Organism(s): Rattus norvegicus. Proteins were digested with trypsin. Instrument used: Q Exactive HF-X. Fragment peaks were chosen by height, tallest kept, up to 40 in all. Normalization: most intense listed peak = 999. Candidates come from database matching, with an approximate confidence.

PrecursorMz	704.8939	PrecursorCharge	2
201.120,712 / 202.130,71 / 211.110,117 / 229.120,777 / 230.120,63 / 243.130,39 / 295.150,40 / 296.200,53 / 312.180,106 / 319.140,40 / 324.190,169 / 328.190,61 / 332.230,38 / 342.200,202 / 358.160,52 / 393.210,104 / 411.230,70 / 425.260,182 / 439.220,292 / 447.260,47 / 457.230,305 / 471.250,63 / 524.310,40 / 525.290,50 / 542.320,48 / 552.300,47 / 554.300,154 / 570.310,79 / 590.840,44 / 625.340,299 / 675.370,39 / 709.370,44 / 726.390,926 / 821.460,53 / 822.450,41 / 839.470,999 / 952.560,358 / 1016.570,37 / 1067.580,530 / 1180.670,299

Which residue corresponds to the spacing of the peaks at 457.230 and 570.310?
The spacing comes out at 113.080. That corresponds to leucine or isoleucine (L/I), residue mass 113.084.

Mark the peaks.
839.470 [y7]; 726.390 [y6]; 229.120 [b2]; 201.120 [a2]; 1067.580 [y9]; 952.560 [y8]; 457.230 [b4]; 625.340 [y5]; 1180.670 [y10]; 439.220 [b4-H2O]; 342.200 [b3]; 425.260 [y3]; 324.190 [b3-H2O]; 554.300 [y4]; 211.110 [b2-H2O]; 312.180 [y2]; 570.310 [b5]; 411.230 [y7-H2O(2+)]; 821.460 [y7-H2O]; 525.290 [y9-H2O(2+)]; 542.320 [a5]; 552.300 [b5-H2O]; 590.840 [y10(2+)]; 709.370 [y6-NH3]; 822.450 [y7-NH3]; 295.150 [y2-NH3]

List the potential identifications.
EVLDILTAELHR
How sure: 99%

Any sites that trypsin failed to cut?
Count: 0.

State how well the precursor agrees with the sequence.
m/z (calc) = 704.8934; error = +0.8 ppm.

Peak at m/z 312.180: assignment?
Peak m/z 312.180 -> y2: the last 2 residues (HR), charge 1+.

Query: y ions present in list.
y2, y3, y4, y5, y6, y7, y8, y9 and y10.